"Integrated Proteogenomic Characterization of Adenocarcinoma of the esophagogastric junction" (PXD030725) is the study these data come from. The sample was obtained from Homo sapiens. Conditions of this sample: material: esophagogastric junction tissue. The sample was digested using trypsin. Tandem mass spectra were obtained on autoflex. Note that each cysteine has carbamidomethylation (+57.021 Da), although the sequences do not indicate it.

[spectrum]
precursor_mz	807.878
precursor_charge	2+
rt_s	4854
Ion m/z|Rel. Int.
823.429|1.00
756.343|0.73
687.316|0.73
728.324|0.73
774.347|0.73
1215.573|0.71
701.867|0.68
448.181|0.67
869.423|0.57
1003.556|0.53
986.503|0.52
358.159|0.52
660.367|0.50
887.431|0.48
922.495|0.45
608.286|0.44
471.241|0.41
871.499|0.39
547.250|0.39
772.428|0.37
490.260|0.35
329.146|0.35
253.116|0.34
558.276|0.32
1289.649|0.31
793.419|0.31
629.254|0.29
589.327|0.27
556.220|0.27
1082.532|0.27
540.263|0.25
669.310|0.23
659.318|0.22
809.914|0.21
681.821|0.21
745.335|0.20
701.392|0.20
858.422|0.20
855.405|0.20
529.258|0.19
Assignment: LEDLSESIVNDFAY (99%)
Mods: none
Theoretical neutral mass: 1613.7461 Da
Share of listed intensity explained: 54%
Protein: Transmembrane emp24 domain-containing protein 10 (TMED10, P49755)
Residues: 154-167
Species: Homo sapiens
Order taken from the database: L1-D3, N10-D11, A13-Y14
Interpreted peaks: [(253.116, "y2"), (629.254, "y5"), (728.324, "y6"), (358.159, "b3"), (471.241, "b4"), (558.276, "b5"), (687.316, "b6"), (774.347, "b7"), (887.431, "b8"), (986.503, "b9"), (1215.573, "b11"), (540.263, "b5-H2O"), (669.310, "b6-H2O"), (756.343, "b7-H2O"), (869.423, "b8-H2O"), (1082.532, "b10-H2O"), (659.318, "a6"), (329.146, "int(VND)"), (448.181, "int(NDFA)")]